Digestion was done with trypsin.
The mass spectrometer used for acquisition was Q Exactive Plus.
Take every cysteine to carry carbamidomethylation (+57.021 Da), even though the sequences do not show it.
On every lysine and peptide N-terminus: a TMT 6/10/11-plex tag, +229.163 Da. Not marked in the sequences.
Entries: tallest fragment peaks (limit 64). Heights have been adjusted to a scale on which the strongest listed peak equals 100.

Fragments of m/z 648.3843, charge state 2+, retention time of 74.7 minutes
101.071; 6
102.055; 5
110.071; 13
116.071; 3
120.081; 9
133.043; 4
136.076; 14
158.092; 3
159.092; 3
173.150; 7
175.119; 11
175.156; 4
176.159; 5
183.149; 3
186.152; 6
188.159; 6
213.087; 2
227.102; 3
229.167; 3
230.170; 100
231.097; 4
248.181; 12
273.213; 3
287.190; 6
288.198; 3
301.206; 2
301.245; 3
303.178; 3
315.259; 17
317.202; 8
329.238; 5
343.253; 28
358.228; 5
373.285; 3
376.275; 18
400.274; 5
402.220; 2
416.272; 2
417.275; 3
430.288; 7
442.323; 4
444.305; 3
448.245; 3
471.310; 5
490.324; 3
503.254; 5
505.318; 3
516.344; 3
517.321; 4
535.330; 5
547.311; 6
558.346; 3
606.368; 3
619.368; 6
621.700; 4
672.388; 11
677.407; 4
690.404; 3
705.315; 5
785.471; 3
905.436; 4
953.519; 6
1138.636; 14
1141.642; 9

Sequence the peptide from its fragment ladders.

Neutral mass 1294.754 Da (precursor m/z 648.3843, 2+).

From a start of water plus a proton (19.018), the y ions read from the C-terminal end:
y1 376.275: +357.257 = K(+229.16)
y2 505.318: +129.043 = E
y3 606.368: +101.050 = T
y4 677.407: +71.039 = A
y6 953.519: +276.112 = a mass that would fit E + F
MH+ exceeds the last y ion by 342.24, corresponding to L/I with the terminal +229.16

b series read N-terminus first; origin at a proton (1.007):
b1 343.253: +342.246 = L/I with the terminal +229.16
b2 490.324: +147.071 = F
b3 619.368: +129.044 = E
b4 690.404: +71.036 = A
MH+ minus water minus the last b ion: 587.35 = an unassigned stretch

The sequence assigned to this spectrum is LFEATEK, and its computed mass is 1294.754 Da. The masses do not tell L from I, so that choice is not read from the ladders.

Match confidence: 99%
Assigned peaks:
| m/z | ion |
|---|---|
| 102.055 | imm E |
| 120.081 | imm F |
| 230.170 | tag ion |
| 315.259 | a1 |
| 343.253 | b1 |
| 376.275 | y1 |
| 490.324 | b2 |
| 505.318 | y2 |
| 606.368 | y3 |
| 619.368 | b3 |
| 672.388 | b4-18 |
| 677.407 | y4 |
| 690.404 | b4 |
| 953.519 | y6 |